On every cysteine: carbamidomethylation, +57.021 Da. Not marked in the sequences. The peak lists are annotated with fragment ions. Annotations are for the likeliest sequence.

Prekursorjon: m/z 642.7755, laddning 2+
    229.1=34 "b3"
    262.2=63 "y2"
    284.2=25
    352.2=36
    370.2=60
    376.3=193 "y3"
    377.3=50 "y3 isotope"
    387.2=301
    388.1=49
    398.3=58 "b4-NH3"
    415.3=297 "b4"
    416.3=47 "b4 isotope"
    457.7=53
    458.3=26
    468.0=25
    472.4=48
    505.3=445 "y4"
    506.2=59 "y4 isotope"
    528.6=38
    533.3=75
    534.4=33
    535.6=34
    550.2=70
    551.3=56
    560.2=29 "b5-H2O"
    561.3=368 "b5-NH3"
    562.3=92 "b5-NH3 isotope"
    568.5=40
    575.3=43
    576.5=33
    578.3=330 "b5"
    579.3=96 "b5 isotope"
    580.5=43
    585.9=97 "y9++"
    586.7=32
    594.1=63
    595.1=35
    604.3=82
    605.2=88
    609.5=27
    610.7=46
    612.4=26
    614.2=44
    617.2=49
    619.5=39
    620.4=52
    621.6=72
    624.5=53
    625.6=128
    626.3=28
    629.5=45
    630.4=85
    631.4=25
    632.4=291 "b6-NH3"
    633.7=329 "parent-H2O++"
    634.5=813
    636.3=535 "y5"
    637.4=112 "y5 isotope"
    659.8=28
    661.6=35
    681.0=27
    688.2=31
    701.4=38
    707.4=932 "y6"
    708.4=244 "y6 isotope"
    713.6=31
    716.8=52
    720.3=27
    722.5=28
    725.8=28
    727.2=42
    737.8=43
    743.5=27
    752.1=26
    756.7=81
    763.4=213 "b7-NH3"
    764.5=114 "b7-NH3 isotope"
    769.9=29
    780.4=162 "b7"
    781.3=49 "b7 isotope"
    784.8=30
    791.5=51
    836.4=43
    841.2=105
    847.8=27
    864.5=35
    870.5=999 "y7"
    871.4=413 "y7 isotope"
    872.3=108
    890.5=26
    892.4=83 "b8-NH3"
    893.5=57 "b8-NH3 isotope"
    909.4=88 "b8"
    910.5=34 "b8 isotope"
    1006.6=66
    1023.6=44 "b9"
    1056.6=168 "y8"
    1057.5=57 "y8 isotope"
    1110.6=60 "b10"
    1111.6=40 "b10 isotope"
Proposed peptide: GGNWYAMENSR (very high)
Elemental formula: C54H77N17O18S
Theoretical neutral mass: 1283.5353 Da
Mass error: +0.9 ppm
Bonds covered: 9 of 10
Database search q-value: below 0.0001
From protein: Cation-independent mannose-6-phosphate receptor (Igf2r, G3V824)
Position in protein: 783-793
Protein's organism: Rattus norvegicus
Neutral mass: 1283.536 Da
Residues the ladder does not order: none

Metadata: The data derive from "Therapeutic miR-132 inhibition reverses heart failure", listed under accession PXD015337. Species: Rattus norvegicus. The peptides result from digestion with trypsin. Instrument = Orbitrap Fusion Lumos. MS2 resolution: low (0.5 m/z tolerance).